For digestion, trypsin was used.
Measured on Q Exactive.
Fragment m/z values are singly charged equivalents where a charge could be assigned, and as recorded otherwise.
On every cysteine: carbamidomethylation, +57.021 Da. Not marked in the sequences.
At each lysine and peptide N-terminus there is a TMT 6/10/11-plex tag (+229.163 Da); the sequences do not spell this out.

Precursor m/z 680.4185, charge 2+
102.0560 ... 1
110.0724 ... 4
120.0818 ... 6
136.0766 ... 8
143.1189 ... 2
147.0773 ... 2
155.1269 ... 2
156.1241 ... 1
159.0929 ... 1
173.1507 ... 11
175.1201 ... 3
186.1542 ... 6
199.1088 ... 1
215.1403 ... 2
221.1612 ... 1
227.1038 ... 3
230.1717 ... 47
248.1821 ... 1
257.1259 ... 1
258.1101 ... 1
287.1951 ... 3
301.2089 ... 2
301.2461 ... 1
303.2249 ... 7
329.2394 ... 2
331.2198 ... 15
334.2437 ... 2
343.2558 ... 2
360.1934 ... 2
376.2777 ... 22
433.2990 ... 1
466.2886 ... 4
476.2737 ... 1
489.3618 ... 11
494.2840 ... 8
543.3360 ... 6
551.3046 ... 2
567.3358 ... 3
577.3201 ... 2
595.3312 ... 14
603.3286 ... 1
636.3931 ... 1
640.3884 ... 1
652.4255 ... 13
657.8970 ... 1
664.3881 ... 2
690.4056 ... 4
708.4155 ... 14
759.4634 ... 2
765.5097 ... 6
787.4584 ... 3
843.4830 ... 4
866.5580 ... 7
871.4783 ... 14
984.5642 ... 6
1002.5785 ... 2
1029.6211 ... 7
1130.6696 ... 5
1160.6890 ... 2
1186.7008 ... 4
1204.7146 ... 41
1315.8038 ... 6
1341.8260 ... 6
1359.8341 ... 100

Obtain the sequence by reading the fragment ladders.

At charge 2+, a precursor m/z of 680.4185 gives a neutral mass of 1358.822 Da.

y ladder, read from the C-terminal end, beginning with water plus a proton (19.018):
y1 376.2777: +357.2599 = K(+229.16)
y2 489.3618: +113.0841 = L/I
y3 652.4255: +163.0637 = Y
y4 765.5097: +113.0842 = L/I
y5 866.5580: +101.0483 = T
y6 1029.6211: +163.0631 = Y
What is left from the last y ion to MH+: 330.21 = T with the terminal +229.16

From the N-terminus, the b series, with one proton (1.007) as its origin:
b1 331.2198: +330.2125 = T with the terminal +229.16
b2 494.2840: +163.0642 = Y
b3 595.3312: +101.0472 = T
b4 708.4155: +113.0843 = L/I
b5 871.4783: +163.0628 = Y
b6 984.5642: +113.0859 = L/I
How far from the last b ion to MH+ minus water? 357.25 = K(+229.16)

The spectrum matches TYTLYLK, whose calculated mass is 1358.822 Da. Telling L from I takes more than these masses.

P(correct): 99%
Ion assignments: {"prec": 1359.8341, "tag ion": 230.1717, "y1": 376.2777, "b1": 331.2198, "b3": 595.3312, "b4": 708.4155, "b5": 871.4783, "y3": 652.4255, "y2": 489.3618, "b2": 494.2840, "imm Y": 136.0766, "y5": 866.5580, "a1": 303.2249, "y6": 1029.6211, "y4": 765.5097, "b6": 984.5642, "a2": 466.2886, "a5": 843.4830, "b4-H2O": 690.4056, "a3": 567.3358, "b3-H2O": 577.3201, "b2-H2O": 476.2737}